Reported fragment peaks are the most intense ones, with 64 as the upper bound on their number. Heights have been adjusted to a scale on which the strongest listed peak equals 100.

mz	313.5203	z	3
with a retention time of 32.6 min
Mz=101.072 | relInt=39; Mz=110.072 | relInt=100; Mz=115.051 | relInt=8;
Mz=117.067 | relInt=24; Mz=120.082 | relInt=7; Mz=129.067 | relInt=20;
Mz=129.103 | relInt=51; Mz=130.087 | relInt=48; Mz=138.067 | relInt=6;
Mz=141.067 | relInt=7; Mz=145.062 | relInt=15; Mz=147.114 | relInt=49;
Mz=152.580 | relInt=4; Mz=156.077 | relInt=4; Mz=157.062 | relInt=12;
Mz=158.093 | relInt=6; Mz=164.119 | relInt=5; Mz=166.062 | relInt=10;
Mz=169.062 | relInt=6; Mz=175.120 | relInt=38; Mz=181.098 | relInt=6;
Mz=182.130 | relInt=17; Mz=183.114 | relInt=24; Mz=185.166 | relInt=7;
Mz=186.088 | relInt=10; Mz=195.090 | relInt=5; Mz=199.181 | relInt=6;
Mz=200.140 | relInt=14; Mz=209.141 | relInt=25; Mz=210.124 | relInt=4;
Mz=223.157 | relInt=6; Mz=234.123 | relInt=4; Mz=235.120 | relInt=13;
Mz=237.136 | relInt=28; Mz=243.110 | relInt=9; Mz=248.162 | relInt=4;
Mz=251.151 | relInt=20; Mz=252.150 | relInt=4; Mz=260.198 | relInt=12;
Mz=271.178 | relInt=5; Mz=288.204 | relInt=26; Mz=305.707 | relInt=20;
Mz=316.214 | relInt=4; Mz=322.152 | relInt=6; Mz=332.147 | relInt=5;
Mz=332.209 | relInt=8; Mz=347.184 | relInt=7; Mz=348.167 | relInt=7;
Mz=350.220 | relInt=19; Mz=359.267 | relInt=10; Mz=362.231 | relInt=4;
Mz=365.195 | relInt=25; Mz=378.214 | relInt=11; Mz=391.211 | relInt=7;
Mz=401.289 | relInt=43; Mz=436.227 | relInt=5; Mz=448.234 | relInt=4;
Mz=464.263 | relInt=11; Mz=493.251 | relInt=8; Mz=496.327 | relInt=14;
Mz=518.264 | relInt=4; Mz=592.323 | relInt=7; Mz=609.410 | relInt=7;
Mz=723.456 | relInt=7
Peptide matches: {"SGANLHVIK": "99%"}
Mods: none; Share of listed intensity explained: 43%; Bond coverage: 7 of 8; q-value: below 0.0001; Protein: Mitochondrial 54S ribosomal protein YmL11 (CAALFM_C404820CA, Q5A693); Protein positions: 103-111; Protein's organism: Candida albicans; Observed mass: 937.539 Da
Marked peaks: 110.072 [Imm-H], 117.067 [a2], 129.103 [y1-H2O], 130.087 [y1-NH3], 145.062 [b2], 147.114 [y1], 243.110 [int(GAN)], 260.198 [y2], 350.220 [int(LHV)], 359.267 [y3], 362.231 [y6 2+], 365.195 [int(NLH)], 464.263 [int(NLHV)], 496.327 [y4], 609.410 [y5], 723.456 [y6]

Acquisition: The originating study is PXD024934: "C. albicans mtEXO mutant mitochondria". The material is from Candida albicans. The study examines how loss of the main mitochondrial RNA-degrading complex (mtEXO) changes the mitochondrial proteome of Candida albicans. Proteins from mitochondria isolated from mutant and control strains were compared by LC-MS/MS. Experimental condition: material: isolated mitochondria; extract: FASP trypsin digest. Peptides were produced with trypsin as the protease. Instrument used: LTQ Orbitrap Elite. Fragmentation used: HCD.